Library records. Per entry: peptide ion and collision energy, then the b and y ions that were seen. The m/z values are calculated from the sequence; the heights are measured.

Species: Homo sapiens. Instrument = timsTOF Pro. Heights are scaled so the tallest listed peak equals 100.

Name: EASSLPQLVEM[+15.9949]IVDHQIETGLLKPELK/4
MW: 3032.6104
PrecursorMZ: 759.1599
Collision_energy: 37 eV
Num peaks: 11
375.1510 55 b4
486.2922 100 y4
488.2351 17 b5
564.3372 52 y10^2
614.3872 47 y5
753.4379 55 y13^2
990.5453 81 y17^2
998.6245 75 y9
1127.6670 36 y10
1161.1429 45 y20^2
1240.7511 53 y11

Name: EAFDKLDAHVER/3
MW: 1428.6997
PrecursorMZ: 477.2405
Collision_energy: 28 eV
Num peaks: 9
304.1616 81 y2
306.1666 97 y5^2
540.2889 73 y4
541.7831 80 y9^2
591.2773 56 b5
611.3260 90 y5
726.3529 100 y6
839.4370 56 y7
967.5320 47 y8

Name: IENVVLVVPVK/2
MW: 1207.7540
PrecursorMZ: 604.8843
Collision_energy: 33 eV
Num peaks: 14
243.1339 39 b2
343.2340 65 y3
357.1768 33 b3
442.3024 49 y4
456.2453 36 b4
541.3708 59 y5
555.3137 13 b5
654.4549 100 y6
668.3978 31 b6
753.5233 41 y7
852.5917 49 y8
963.5873 17 b9
966.6346 79 y9
1095.6772 30 y10

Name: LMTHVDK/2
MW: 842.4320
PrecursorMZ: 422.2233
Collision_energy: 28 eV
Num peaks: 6
361.2082 72 y3
498.2671 68 y4
582.3068 75 b5
599.3148 100 y5
697.3338 70 b6
730.3552 71 y6

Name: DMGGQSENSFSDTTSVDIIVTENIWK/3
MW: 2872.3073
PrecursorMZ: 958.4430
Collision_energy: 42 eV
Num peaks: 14
560.3191 50 y4
665.3743 27 y11^2
689.3617 87 y5
705.2509 62 b7
790.4094 38 y6
889.4778 52 y7
906.3258 32 b9
1002.5618 100 y8
1053.3942 24 b10
1115.6459 50 y9
1140.4263 26 b11
1230.6729 36 y10
1329.7413 15 y11
1356.5009 21 b13

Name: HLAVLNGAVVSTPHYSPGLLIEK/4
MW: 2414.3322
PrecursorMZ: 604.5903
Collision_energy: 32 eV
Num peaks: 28
251.1503 46 b2
276.1554 70 y2
322.1874 45 b3
353.2057 30 b7^2
389.2395 43 y3
421.2558 100 b4
502.3235 27 y4
534.3398 30 b5
578.8217 45 y10^2
615.4076 36 y5
627.3481 79 y11^2
648.3828 21 b6
672.4291 36 y6
677.8719 81 y12^2
705.4042 37 b7
721.3879 20 y13^2
769.4818 45 y7
770.9221 72 y14^2
776.4413 80 b8
820.4564 56 y15^2
856.5139 15 y8
875.5098 28 b9
884.4856 57 y17^2
957.5153 30 b19^2
1019.5771 41 y9
1156.6361 18 y10
1162.6578 24 b12
1253.6888 34 y11

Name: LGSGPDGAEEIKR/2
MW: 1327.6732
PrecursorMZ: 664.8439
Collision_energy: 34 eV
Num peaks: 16
303.2139 47 y2
315.1663 54 b4
416.2980 33 y3
527.2460 25 b6
545.3406 79 y4
584.2675 77 b7
655.3046 64 b8
674.3832 34 y5
745.4203 38 y6
802.4418 100 y7
913.3898 33 b10
917.4687 40 y8
1014.5214 63 y9
1026.4739 55 b11
1071.5430 35 y10
1215.5964 35 y12